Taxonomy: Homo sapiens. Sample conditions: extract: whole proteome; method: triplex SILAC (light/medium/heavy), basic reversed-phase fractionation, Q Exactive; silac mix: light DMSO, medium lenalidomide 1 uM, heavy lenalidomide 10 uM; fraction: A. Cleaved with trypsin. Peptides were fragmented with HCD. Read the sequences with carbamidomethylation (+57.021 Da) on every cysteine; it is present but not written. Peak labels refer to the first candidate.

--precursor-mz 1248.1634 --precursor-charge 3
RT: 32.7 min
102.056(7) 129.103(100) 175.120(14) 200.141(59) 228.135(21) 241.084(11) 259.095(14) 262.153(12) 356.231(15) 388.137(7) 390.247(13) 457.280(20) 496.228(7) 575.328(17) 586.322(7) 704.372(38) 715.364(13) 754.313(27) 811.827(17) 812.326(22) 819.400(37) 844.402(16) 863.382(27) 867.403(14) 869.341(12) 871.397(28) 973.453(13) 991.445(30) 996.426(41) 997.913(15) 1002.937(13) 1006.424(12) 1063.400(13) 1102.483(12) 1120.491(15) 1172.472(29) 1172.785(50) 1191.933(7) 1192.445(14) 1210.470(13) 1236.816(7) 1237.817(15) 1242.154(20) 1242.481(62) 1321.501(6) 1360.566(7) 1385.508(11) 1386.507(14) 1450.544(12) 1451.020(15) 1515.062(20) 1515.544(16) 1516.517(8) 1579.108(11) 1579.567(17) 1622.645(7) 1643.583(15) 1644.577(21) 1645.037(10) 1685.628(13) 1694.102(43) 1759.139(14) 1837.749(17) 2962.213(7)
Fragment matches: [(175.120, "y_1"), (262.153, "y_2"), (390.247, "y_3"), (575.328, "y_5"), (704.372, "y_6"), (819.400, "y_7"), (991.445, "y_9"), (496.228, "y_9(2+)"), (1120.491, "y_10"), (754.313, "y_13(2+)"), (1622.645, "y_14"), (811.827, "y_14(2+)"), (869.341, "y_15(2+)"), (1385.508, "y_23(2+)"), (1643.583, "y_27(2+)"), (228.135, "b_2"), (356.231, "b_3"), (457.280, "b_4"), (586.322, "b_5"), (715.364, "b_6"), (844.402, "b_7"), (973.453, "b_8"), (1102.483, "b_9"), (1360.566, "b_11"), (200.141, "a_2"), (1242.154, "prec-18(3+)"), (1242.481, "prec-17(3+)"), (241.084, "int. EE-18"), (259.095, "int. EE"), (388.137, "int. EEE"), (102.056, "immonium E"), (812.326, "y_14(2+)+i")]
Top candidate: NLKTEEEEEEEEEEEEDDEEEEGDDEGQKSR, 99%
PTMs: none
Molecular formula: C145H220N38O78
Monoisotopic mass: 3741.4417 Da
Mass error: +7.1 ppm
Share of listed intensity explained: 48%
Bond coverage: 20 of 30
Species: Homo sapiens
Precursor neutral mass: 3741.468 Da